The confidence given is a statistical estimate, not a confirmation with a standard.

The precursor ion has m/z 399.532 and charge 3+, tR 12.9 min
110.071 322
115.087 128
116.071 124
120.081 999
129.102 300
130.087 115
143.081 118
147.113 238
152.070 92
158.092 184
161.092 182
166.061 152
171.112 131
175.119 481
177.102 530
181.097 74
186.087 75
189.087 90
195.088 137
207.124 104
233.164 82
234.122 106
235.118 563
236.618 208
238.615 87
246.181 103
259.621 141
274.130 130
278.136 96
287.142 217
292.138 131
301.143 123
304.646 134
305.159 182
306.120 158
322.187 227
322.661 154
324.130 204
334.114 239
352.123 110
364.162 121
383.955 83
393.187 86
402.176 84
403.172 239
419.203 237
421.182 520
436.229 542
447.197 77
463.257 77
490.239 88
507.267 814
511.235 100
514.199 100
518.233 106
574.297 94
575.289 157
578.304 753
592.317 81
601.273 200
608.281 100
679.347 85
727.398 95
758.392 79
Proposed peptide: PHGEPTAANFR
Probability correct: 90%
PTMs: none
Chemical formula: C52H77N17O16
Calculated monoisotopic mass: 1195.5734 Da
Matched intensity: 63%
Neutral mass: 1195.574 Da
Residues the ladder does not order: P1-H2
Peak assignments:
ion	m/z
imm. H	110.071
int AA-CO	115.087
imm. F	120.081
int AA	143.081
y1-NH3	158.092
y1	175.119
int AN	186.087
int HG	195.088
a2	207.124
b2	235.118
b5 2+	259.621
b3-H2O	274.130
b3	292.138
b6-H2O 2+	301.143
y2-NH3	305.159
int HGE-H2O	306.120
y2	322.187
int HGE	324.130
a4	393.187
b4-H2O	403.172
y3-NH3	419.203
b4	421.182
y3	436.229
y4-NH3	490.239
y4	507.267
b5	518.233
y5	578.304
b6-H2O	601.273
y6	679.347
y7-H2O	758.392

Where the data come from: Enzyme: trypsin. Mass spectrometer Q Exactive, fragmentation HCD.